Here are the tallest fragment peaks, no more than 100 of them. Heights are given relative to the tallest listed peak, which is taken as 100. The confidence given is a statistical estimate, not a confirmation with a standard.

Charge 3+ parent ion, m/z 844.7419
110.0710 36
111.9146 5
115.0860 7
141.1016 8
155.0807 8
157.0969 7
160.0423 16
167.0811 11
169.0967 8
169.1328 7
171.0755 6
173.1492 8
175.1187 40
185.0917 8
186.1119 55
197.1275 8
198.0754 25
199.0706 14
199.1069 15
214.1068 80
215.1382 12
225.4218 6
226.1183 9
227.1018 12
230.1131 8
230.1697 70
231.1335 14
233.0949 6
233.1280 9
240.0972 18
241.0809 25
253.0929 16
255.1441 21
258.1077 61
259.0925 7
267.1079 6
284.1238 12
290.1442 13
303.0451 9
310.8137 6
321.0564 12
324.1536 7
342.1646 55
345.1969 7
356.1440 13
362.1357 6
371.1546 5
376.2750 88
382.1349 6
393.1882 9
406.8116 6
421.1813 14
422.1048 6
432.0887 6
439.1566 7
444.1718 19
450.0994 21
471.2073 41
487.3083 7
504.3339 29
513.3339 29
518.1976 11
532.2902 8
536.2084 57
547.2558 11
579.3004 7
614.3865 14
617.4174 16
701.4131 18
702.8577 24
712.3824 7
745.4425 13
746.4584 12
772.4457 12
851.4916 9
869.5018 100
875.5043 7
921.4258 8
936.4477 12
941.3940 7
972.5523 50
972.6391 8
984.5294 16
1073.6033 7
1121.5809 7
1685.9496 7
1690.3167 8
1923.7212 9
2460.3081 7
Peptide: [TMT6plex]-QEPTPSSGDPGEHDPASTHK[TMT6plex]
Posterior probability: 0.90
Mods: a TMT 6/10/11-plex tag on the N-terminus and a TMT 6/10/11-plex tag on K20; Chemical formula: C101[13C]8H168N28[15N]2O39; Calculated monoisotopic mass: 2531.2294 Da; Mass error: -10.1 ppm; Intensity explained: 34%; Backbone bonds with an ion: 9 of 19; Protein match: E3 ubiquitin/ISG15 ligase TRIM25 (TRIM25, Q14258); Taxon: Homo sapiens; Neutral mass: 2531.204 Da; Specificity: one end was not made by the enzyme; Order taken from the database: Q1-D9, P10-E12
What each peak is:
  110.0710 imm(H)
  230.1697 whole tag
  284.1238 int. PGE
  371.1546 int. DPAS
  376.2750 y1
  382.1349 int. EHD
  421.1813 int. PGEH
  439.1566 int. GEHD
  444.1718 int. PSSGD
  513.3339 y2
  536.2084 int. PGEHD
  614.3865 y3
  701.4131 y4
  702.8577 y11^2
  772.4457 y5
  851.4916 y6-18
  869.5018 y6
  984.5294 y7
  1121.5809 y8

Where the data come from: Organism(s): Homo sapiens. Sample details: strain: KKU-055; material: biliary tract cancer cells; extract: whole proteome. Cleavage enzyme: trypsin. Note that the instrument was Q Exactive.